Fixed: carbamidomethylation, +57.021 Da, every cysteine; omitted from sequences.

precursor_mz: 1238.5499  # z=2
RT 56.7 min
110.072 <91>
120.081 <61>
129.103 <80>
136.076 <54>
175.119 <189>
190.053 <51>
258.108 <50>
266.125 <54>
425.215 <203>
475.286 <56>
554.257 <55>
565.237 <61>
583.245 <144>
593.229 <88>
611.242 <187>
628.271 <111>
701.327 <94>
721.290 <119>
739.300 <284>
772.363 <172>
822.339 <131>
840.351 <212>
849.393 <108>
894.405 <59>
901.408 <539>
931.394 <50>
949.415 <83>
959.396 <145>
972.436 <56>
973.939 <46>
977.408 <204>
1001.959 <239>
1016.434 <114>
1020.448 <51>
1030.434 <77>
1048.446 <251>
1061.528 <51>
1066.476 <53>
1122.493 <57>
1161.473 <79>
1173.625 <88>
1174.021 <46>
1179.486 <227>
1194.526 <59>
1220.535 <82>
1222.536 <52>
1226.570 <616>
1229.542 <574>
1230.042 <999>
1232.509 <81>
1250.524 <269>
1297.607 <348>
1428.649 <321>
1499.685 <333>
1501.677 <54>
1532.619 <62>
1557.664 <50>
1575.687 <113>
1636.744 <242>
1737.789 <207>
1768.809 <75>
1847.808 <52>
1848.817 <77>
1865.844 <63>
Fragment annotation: {"immonium H": 110.072, "immonium F": 120.081, "immonium Y": 136.076, "y1": 175.119, "QE internal": 258.108, "HQ internal": 266.125, "y3": 425.215, "y4": 554.257, "a5": 583.245, "b5-H2O": 593.229, "b5": 611.242, "y5": 701.327, "b6-H2O": 721.290, "b6": 739.300, "y6": 772.363, "b7-H2O": 822.339, "b7": 840.351, "y7": 901.408, "a8": 949.415, "b8-H2O": 959.396, "b8": 977.408, "y17++": 1001.959, "y8": 1016.434, "a9": 1020.448, "b9-H2O": 1030.434, "b9": 1048.446, "y18++": 1066.476, "b10-H2O": 1161.473, "y20++": 1174.021, "b10": 1179.486, "a11": 1222.536, "y10": 1226.570, "parent-H2O++": 1229.542, "parent-NH3++": 1230.042, "b11-H2O": 1232.509, "b11": 1250.524, "y11": 1297.607, "y12": 1428.649, "y13": 1499.685, "b14-H2O": 1557.664, "b14": 1575.687, "y14": 1636.744, "y15": 1737.789, "y16-NH3": 1848.817, "y16": 1865.844}
Proposed sequence: ESQEHQTHAMAPIDEAFESYR, probability 99%
Chemical formula: C105H154N30O38S
Monoisotopic mass: 2475.0761 Da
Precursor error: +3.7 ppm
Taxon: Homo sapiens
Residues whose order the peaks leave open: S2-Q3, P12-I13, S19-Y20

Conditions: Species: Homo sapiens. Sample conditions: material: kidney tissue; method: LC-MS/MS, Q Exactive HF. Enzymatic digestion was performed using trypsin. Fragmentation was carried out by HCD.